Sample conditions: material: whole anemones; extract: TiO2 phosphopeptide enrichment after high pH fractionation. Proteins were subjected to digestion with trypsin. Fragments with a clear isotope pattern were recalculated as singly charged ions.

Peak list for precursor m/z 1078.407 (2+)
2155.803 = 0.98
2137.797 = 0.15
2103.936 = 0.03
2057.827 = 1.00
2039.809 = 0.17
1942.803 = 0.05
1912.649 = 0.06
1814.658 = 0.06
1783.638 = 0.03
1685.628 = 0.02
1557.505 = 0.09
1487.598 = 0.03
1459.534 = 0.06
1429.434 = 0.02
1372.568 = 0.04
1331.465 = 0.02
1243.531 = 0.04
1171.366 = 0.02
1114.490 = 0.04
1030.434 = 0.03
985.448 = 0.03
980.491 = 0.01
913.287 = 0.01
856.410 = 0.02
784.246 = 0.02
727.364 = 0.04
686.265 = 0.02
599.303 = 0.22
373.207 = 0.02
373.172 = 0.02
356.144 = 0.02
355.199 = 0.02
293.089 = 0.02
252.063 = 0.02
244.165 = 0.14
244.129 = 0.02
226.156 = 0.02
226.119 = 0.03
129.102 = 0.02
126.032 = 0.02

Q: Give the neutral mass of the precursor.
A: 2154.799 Da, from (m/z − 1.00728) × 2.

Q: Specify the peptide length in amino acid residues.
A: 17 residues.

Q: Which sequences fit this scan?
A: {"DKES[Phospho]EDEEEEEQPEEPK": 0.99}

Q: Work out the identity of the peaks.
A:
2155.80,prec
599.30,y5
244.17,y2
1557.51,b12
1459.53,b12-H3PO4
1912.65,b15
1814.66,b15-H3PO4
1942.80,y16-H3PO4
1372.57,y11
1114.49,y9
1243.53,y10
727.36,y6
985.45,y8
226.12,b2-H2O
1487.60,y12
355.20,y3-H2O
1171.37,b9
373.17,b3
784.25,b6
129.10,y1-H2O
686.27,b6-H3PO4
244.13,b2
1331.47,b11-H3PO4
856.41,y7
1685.63,b14-H3PO4
356.14,b3-NH3
1429.43,b11
226.16,y2-H2O
373.21,y3
913.29,b7

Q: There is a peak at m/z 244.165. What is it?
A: You are looking at y2 at m/z 244.165, which corresponds to the last 2 residues (PK), charge 1+.

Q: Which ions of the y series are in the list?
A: y2, y3, y5, y6, y7, y8, y9, y10, y11 and y12.

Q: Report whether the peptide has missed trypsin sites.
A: 1 (after K2).